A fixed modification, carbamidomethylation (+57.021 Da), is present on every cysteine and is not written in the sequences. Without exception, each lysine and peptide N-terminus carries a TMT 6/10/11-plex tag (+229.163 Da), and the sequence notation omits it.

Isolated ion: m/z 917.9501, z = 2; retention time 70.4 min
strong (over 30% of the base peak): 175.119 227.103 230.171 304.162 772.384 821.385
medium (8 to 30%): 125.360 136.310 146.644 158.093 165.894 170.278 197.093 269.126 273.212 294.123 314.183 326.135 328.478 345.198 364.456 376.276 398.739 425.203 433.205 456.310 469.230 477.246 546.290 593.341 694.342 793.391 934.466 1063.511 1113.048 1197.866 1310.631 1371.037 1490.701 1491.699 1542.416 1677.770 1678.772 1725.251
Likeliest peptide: DGSTGSSLEPELEER (99%)
Mods: only the fixed ones
Precursor error: +3.3 ppm
Matched intensity: 58%
From protein: Rho GTPase-activating protein 39 (Arhgap39, P59281)
Position in protein: 130-144
Species: Mus musculus
Precursor neutral mass: 1833.886 Da
Order not shown by the fragments: G2-S7, P10-E11
Fragment annotation: y1 175.12; y2 304.16; y3 433.21; y4 546.29; y6 772.38; y14 1490.70; b1 345.20; b7 821.39; b8 934.47; b9 1063.51; y1-NH3 158.09; a7 793.39; internal EP 227.10; internal LEPE 469.23; cleaved tag 230.17; y14 M+1 1491.70

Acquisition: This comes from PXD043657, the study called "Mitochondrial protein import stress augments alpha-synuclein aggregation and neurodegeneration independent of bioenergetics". Species sampled: Mus musculus. Sample conditions: material: spinal cord, Triton X-100 insoluble fraction; extract: 0.5% Triton X-100 insoluble fraction. The digestion used trypsin. Spectra from Orbitrap Fusion Lumos.